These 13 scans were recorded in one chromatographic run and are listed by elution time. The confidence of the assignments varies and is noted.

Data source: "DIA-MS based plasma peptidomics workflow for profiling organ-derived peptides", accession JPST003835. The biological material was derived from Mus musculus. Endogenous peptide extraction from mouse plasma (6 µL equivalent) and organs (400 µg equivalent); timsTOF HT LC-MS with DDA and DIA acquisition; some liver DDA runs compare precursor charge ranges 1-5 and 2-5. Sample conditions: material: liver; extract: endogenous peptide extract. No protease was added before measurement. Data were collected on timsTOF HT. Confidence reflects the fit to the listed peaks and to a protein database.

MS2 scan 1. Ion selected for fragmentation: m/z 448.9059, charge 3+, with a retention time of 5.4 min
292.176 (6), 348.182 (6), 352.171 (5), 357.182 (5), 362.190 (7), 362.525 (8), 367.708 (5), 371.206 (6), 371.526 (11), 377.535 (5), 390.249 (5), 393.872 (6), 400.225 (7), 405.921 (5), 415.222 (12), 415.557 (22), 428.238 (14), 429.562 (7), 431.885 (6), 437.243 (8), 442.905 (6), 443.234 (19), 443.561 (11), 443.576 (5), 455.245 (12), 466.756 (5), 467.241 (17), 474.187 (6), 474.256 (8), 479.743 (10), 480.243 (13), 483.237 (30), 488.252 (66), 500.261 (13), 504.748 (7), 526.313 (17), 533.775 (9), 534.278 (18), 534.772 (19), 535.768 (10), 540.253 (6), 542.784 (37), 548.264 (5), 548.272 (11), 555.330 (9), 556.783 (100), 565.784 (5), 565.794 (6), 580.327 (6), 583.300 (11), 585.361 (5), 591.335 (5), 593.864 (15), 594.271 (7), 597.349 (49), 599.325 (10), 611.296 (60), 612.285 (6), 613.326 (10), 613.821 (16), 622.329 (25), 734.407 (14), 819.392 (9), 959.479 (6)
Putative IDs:
#1 RYYQHARHLT (confidence 0.99)
Cleavages seen: 7 of 9; Source protein: Glycogen [starch] synthase, liver (Gys2, Q8VCB3); Protein's organism: Mus musculus; Precursor neutral mass: 1343.696 Da; Residues the ladder does not order: R1-Y3
Peak annotations: {"a2+": 292.176, "y6++": 367.708, "precursor-H2O+++": 442.905, "a3+": 455.245, "b7-NH3++": 479.743, "b3+": 483.237, "b7++": 488.252, "y4+": 526.313, "b8-NH3++": 548.264, "b8++": 556.783, "y5-NH3+": 580.327, "a4+": 583.300, "b4-NH3+": 594.271, "y5+": 597.349, "b4+": 611.296, "b9++": 613.326, "y6+": 734.407, "b6+": 819.392}

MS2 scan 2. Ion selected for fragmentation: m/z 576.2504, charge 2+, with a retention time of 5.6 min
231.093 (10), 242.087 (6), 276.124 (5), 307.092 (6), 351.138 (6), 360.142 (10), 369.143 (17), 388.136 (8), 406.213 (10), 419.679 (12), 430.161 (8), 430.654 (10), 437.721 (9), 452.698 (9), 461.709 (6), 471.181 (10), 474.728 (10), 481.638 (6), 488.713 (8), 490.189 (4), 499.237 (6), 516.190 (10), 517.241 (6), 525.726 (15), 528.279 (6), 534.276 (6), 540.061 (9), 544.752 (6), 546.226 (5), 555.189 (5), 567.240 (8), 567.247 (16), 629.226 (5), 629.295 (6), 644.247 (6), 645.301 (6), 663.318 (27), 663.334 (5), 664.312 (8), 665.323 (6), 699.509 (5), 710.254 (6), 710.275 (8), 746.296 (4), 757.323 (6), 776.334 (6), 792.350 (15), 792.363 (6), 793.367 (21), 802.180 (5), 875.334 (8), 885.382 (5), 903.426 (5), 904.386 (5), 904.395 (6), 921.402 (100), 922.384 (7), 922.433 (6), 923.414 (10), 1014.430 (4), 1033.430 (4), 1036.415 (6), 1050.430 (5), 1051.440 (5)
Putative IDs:
#1 TEEEEQQMK (confidence 0.99)
Cleavages seen: 6 of 8; Source protein: Proline dehydrogenase 1, mitochondrial (Prodh, Q9WU79); Protein's organism: Mus musculus; Precursor neutral mass: 1150.486 Da; Residues the ladder does not order: Q7-K9
Peak annotations: {"b3+": 360.142, "internal EEE": 388.136, "y3+": 406.213, "y7-NH3++": 452.698, "b4-H2O+": 471.181, "y4-NH3+": 517.241, "y8++": 525.726, "y4+": 534.276, "precursor-H2O++": 567.240, "y5-H2O+": 645.301, "y5+": 663.318, "b6+": 746.296, "y6+": 792.350, "y7-NH3+": 904.386, "y7+": 921.402, "y8-NH3+": 1033.430, "y8+": 1050.430, "y8+ iso1": 1051.440}

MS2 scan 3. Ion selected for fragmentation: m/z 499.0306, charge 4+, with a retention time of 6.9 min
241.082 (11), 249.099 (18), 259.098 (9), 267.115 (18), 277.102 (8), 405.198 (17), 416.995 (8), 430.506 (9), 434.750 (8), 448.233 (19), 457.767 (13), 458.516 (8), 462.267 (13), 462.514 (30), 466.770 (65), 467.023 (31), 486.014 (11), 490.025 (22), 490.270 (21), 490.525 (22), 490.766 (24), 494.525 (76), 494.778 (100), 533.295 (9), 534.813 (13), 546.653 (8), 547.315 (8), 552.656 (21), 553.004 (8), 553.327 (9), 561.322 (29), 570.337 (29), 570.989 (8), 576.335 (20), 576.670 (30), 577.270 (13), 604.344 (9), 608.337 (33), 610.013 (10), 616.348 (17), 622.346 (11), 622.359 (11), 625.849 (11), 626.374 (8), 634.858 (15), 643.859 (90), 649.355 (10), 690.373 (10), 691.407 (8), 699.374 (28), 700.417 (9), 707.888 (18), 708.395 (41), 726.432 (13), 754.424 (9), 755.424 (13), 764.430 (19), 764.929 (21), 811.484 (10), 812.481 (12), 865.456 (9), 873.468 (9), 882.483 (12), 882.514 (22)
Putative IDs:
#1 EHAKLQASVRGPSVKKEE (confidence 0.99)
Cleavages seen: 12 of 17; Source protein: B-cell receptor-associated protein 31 (Bcap31, Q61335); Protein's organism: Mus musculus; Precursor neutral mass: 1992.093 Da; Residues the ladder does not order: V9-R10, G11-V14
Peak annotations: {"b2-H2O+": 249.099, "y2+": 277.102, "y3+": 405.198, "b4-H2O+": 448.233, "y17++++": 466.770, "y17++++ iso1": 467.023, "precursor-H2O++++": 494.525, "precursor-H2O++++ iso1": 494.778, "y4+": 533.295, "y15+++": 552.656, "b5-H2O+": 561.322, "y16+++": 576.335, "y16+++ iso1": 576.670, "y11++": 608.337, "y12-H2O++": 634.858, "y12++": 643.859, "y13-NH3++": 699.374, "y13++": 707.888, "y14-H2O++": 755.424, "y14++": 764.430, "y14++ iso1": 764.929, "b8+": 865.456, "y8+": 873.468}

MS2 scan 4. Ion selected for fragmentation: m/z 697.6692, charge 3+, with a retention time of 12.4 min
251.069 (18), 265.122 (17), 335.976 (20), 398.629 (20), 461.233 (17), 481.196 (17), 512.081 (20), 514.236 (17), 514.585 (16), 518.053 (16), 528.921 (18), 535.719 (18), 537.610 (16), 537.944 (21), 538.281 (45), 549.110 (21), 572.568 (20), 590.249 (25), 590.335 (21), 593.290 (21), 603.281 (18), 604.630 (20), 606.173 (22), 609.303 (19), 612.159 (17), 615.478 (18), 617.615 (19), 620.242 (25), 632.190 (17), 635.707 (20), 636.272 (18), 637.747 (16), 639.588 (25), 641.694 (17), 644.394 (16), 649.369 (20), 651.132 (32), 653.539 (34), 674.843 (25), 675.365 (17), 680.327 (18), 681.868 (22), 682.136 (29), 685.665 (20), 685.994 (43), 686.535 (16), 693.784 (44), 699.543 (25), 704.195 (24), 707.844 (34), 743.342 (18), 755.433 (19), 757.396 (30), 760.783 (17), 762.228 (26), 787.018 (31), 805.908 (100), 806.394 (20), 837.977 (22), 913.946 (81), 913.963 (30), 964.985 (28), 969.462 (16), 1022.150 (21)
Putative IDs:
#1 YTTDPVTQGNQMNGSPKPR (confidence 0.60)
Precursor neutral mass: 2089.986 Da
Peak annotations: {"b2+": 265.122, "b4+": 481.196, "y11++": 593.290, "y13++": 707.844, "y15++": 805.908, "y17++": 913.946}

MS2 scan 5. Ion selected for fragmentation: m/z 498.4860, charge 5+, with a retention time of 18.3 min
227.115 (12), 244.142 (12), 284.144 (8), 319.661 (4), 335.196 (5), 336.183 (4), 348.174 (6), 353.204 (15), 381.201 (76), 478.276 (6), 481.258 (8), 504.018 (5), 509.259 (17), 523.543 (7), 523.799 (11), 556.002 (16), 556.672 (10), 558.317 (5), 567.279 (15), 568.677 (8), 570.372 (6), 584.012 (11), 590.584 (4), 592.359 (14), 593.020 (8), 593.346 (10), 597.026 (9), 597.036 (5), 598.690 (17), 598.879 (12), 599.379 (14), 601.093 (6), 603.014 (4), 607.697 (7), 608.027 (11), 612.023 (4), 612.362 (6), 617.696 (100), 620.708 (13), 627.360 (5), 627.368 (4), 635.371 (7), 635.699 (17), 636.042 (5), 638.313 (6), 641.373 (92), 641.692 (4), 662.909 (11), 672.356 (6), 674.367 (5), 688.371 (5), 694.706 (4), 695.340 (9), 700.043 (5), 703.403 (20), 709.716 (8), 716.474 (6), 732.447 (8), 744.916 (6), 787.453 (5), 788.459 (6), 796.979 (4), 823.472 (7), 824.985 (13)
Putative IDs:
#1 SRHWAGQGQRQGPGLRTRLLIT (confidence 0.90)
Cleavages seen: 10 of 21; Source protein: Protein SCO2 homolog, mitochondrial (Sco2, Q8VCL2); Protein's organism: Mus musculus; Precursor neutral mass: 2487.394 Da; Residues the ladder does not order: S1-R2, G8-R10, P13-R16, T17-T22
Peak annotations: {"b2-NH3+": 227.115, "b2+": 244.142, "b4++": 284.144, "b5++": 319.661, "b6++": 348.174, "a3+": 353.204, "b3+": 381.201, "y15+++": 556.002, "b4+": 567.279, "y10++": 570.372, "y16+++": 598.690, "y11++": 598.879, "y11++ iso1": 599.379, "y17+++": 617.696, "b5+": 638.313, "y18+++": 641.373, "y12++": 662.909, "b6+": 695.340, "y19+++": 703.403, "y6+": 716.474, "y13-NH3++": 732.447, "y15-NH3++": 824.985}

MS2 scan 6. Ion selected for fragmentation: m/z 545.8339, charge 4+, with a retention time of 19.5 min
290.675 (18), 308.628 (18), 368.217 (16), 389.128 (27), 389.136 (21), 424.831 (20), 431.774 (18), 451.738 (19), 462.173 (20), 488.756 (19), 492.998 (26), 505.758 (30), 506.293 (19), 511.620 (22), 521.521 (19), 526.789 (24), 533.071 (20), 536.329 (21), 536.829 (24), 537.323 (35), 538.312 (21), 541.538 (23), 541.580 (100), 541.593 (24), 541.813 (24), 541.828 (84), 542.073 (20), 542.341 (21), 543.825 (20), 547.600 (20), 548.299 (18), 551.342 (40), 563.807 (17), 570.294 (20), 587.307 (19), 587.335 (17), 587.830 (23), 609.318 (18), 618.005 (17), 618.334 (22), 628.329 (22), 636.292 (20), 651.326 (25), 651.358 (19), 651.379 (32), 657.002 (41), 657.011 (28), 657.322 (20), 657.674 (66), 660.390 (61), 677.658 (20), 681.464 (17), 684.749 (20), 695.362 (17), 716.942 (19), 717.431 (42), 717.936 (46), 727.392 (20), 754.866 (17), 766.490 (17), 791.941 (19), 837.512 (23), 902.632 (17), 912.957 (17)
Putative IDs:
#1 QHLKQLLSNQPLTKKLYK (confidence 0.50)
Precursor neutral mass: 2179.306 Da
Peak annotations: {"precursor-NH3++++": 541.580, "precursor-NH3++++ iso1": 541.828, "y9-NH3++": 551.342, "b5-NH3+": 618.334, "y11-H2O++": 651.379, "y11++": 660.390, "y17+++": 684.749, "y12++": 716.942, "y14++": 837.512}

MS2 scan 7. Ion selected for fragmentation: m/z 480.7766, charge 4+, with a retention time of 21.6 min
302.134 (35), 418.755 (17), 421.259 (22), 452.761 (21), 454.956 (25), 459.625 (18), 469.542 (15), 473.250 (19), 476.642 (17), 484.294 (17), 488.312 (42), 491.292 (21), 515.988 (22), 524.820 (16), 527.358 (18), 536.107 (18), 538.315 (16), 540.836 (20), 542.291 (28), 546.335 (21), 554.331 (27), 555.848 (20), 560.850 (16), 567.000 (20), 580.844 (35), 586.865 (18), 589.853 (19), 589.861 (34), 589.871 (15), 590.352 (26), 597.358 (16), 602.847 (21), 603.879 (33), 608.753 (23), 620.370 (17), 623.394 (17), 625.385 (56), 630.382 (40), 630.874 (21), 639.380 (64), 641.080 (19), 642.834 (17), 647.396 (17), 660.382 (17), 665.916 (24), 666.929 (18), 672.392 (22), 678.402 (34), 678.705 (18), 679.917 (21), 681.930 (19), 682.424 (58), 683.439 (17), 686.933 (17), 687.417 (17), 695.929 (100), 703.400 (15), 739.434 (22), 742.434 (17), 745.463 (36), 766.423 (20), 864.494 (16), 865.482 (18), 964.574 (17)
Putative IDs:
#1 ALVHKDTVVKSVIVEPEG (confidence 0.90)
Cleavages seen: 8 of 17; Source protein: Pregnancy zone protein (Pzp, Q61838); Protein's organism: Mus musculus; Precursor neutral mass: 1919.077 Da; Residues the ladder does not order: A1-H4, K5-V8, V9-K10, P16-G18
Peak annotations: {"y3+": 302.134, "b4+": 421.259, "b10++": 546.335, "b11-H2O++": 580.844, "b11++": 589.853, "b11++ iso1": 590.352, "b12-H2O++": 630.382, "b12-NH3++": 630.874, "b12++": 639.380, "b13-NH3++": 687.417, "b13++": 695.929, "b14++": 745.463, "b8+": 864.494}

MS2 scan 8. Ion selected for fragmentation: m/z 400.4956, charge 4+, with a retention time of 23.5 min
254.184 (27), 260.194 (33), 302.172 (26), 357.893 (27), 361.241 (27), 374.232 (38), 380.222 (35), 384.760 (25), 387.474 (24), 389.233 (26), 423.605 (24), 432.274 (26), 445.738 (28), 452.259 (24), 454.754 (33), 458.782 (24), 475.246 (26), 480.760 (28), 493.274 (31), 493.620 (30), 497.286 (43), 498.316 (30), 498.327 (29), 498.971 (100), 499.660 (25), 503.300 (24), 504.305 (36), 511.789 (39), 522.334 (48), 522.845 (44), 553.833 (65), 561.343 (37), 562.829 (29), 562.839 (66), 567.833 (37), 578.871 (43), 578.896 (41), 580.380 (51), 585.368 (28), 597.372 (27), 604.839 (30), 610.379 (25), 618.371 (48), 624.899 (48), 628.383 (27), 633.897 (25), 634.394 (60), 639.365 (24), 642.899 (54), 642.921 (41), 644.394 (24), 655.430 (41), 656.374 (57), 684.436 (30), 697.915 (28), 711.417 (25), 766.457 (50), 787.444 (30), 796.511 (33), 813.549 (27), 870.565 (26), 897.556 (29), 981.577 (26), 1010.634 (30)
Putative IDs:
#1 SQVQLKGRDLLTLK (confidence 0.90)
Cleavages seen: 5 of 13; Source protein: Ornithine transcarbamylase, mitochondrial (Otc, P11725); Protein's organism: Mus musculus; Precursor neutral mass: 1597.953 Da; Residues the ladder does not order: S1-V3, K6-L11, L13-K14
Peak annotations: {"y2+": 260.194, "y3+": 361.241, "y9++": 522.334, "y10++": 578.871, "y11-H2O++": 633.897, "y11-NH3++": 634.394, "y11++": 642.899, "y6-H2O+": 684.436, "y8-H2O+": 897.556}

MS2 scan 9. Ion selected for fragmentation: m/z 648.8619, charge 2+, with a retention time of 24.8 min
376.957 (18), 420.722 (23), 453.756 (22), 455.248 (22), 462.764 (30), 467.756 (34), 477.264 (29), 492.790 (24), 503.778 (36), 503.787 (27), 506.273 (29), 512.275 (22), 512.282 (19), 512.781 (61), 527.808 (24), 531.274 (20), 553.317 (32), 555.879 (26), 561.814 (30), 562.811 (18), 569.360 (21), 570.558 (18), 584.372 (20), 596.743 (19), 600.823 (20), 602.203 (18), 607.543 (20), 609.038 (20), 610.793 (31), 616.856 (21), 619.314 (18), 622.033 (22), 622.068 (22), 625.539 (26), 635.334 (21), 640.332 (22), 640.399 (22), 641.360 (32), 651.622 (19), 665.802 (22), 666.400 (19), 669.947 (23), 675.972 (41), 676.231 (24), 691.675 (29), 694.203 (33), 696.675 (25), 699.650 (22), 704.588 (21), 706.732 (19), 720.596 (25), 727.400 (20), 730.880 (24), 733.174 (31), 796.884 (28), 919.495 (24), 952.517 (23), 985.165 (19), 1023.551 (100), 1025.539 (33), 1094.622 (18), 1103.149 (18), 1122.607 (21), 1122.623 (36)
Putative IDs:
#1 EALKQPDGIAVVG (confidence 0.90)
Cleavages seen: 4 of 12; Source protein: Carbonic anhydrase 3 (Ca3, P16015); Protein's organism: Mus musculus; Precursor neutral mass: 1295.709 Da; Residues the ladder does not order: E1-Q5, P6-I9, V12-G13
Peak annotations: {"b9-H2O++": 467.756, "b10++": 512.275, "b11++": 561.814, "y8+": 727.400, "b9+": 952.517, "b10+": 1023.551, "a11+": 1094.622, "b11+": 1122.623}

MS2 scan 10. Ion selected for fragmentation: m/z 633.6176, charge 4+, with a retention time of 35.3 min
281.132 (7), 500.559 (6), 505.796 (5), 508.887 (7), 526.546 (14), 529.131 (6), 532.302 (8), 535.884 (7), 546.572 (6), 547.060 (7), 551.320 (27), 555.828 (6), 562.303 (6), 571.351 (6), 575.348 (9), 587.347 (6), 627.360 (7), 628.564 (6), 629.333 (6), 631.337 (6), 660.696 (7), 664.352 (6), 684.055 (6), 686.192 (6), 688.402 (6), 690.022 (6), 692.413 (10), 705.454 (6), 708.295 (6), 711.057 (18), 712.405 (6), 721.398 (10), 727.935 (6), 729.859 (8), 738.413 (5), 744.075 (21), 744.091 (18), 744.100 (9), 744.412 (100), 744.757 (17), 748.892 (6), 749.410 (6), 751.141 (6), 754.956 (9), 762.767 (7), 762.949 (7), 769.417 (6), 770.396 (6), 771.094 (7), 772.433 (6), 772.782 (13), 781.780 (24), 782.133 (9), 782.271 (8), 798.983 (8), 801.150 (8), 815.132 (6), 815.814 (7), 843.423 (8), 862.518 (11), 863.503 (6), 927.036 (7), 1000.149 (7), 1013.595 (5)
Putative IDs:
#1 RTQLSWLKKQLAAAKEDYVLVA (confidence 0.90)
Cleavages seen: 9 of 21; Source protein: Tartrate-resistant acid phosphatase type 5 (Acp5, Q05117); Protein's organism: Mus musculus; Precursor neutral mass: 2530.441 Da; Residues the ladder does not order: R1-W6, L7-K8, Q10-A13, A14-K15, D17-Y18, V21-A22
Peak annotations: {"b9++": 571.351, "b15+++": 575.348, "y16+++": 587.347, "b18+++": 711.057, "b19+++": 744.075, "b13++": 762.949, "b20+++": 781.780, "b15++": 862.518, "b16++": 927.036, "b8+": 1013.595}

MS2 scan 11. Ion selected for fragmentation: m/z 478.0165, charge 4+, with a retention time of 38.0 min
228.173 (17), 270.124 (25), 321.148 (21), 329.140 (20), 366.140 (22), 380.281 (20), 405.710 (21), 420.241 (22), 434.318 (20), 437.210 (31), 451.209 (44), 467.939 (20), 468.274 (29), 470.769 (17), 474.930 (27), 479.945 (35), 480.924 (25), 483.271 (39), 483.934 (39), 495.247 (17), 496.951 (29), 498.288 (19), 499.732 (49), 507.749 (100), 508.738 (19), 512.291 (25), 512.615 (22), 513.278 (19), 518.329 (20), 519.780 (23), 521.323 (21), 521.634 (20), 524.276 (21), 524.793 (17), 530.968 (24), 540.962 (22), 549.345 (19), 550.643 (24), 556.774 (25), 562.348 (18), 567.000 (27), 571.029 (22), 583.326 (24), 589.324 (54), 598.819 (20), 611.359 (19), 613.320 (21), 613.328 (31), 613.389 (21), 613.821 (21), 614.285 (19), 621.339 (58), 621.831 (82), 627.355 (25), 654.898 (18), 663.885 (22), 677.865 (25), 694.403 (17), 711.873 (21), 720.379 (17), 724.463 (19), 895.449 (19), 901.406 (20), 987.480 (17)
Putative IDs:
#1 HMESRIM(+15.99)IPLKISPLQ (confidence 0.55)
#2 HM(+15.99)ESRIMIPLKISPLQ (confidence 0.15)
Precursor neutral mass: 1908.037 Da
Peak annotations, assuming the first: {"b5++": 321.148, "b7++": 451.209, "b8++": 507.749, "b14+++": 550.643, "b7+": 901.406}

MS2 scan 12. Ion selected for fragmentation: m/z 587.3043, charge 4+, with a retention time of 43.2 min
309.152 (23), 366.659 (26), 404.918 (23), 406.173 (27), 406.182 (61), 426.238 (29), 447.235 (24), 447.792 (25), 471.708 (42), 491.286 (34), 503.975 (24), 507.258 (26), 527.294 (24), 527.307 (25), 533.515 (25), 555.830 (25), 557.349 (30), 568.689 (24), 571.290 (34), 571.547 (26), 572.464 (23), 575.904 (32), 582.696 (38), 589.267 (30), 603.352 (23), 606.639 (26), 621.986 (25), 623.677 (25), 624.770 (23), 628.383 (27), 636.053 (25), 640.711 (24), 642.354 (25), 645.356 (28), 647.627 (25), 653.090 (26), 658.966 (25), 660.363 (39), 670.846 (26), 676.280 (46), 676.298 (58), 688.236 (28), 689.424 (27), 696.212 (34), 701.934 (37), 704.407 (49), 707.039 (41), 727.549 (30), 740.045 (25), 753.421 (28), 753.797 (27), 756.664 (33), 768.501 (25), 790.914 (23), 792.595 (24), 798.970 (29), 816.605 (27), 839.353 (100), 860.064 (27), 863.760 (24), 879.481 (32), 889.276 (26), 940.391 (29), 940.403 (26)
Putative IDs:
#1 MWRDSYTPTQVAEKVKLFF (confidence 0.90)
Cleavages seen: 6 of 18; Source protein: Glutamine-dependent NAD(+) synthetase (Nadsyn1, Q711T7); Protein's organism: Mus musculus; Precursor neutral mass: 2345.188 Da; Residues the ladder does not order: M1-D4, P8-V11, A12-K16, L17-F19
Peak annotations: {"y3+": 426.238, "y8++": 491.286, "b10-H2O++": 624.770, "b5+": 676.280, "b6+": 839.353, "y15++": 879.481, "b7+": 940.403}

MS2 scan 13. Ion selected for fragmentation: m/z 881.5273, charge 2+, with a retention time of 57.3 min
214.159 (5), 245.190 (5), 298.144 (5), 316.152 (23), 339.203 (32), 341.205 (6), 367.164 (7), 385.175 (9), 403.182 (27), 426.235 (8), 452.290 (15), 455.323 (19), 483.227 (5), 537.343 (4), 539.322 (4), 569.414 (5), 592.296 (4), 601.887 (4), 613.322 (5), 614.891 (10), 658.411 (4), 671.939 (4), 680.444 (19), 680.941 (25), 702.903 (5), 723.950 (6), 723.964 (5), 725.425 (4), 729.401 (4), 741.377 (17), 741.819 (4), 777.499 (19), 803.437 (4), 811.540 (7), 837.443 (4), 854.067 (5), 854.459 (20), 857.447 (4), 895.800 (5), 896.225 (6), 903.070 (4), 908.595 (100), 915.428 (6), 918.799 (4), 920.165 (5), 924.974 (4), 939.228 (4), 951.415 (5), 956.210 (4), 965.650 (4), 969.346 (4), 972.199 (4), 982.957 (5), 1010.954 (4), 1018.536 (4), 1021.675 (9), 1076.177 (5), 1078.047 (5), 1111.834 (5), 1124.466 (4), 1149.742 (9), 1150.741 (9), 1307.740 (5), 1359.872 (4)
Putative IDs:
#1 (+42.01)-SSVSPIQIPSRLPLLL (confidence 0.99)
Cleavages seen: 9 of 15; Source protein: Lon protease homolog 2, peroxisomal (Lonp2, Q9DBN5); Protein's organism: Mus musculus; Precursor neutral mass: 1761.040 Da; Residues the ladder does not order: S1-V3, P5-I6, S10-L12
Peak annotations: {"y2+": 245.190, "b3-H2O+": 298.144, "b3+": 316.152, "internal PIQ": 339.203, "b4-H2O+": 385.175, "b4+": 403.182, "internal SPIQ": 426.235, "internal PIQI": 452.290, "y4+": 455.323, "b6+": 613.322, "y12-NH3++": 671.939, "y12++": 680.444, "y12++ iso1": 680.941, "b13++": 702.903, "y13++": 723.950, "b7+": 741.377, "y7+": 811.540, "b8-NH3+": 837.443, "b8+": 854.459, "y8+": 908.595, "y9+": 1021.675, "y10+": 1149.742, "y10+ iso1": 1150.741, "b12+": 1307.740, "y12+": 1359.872}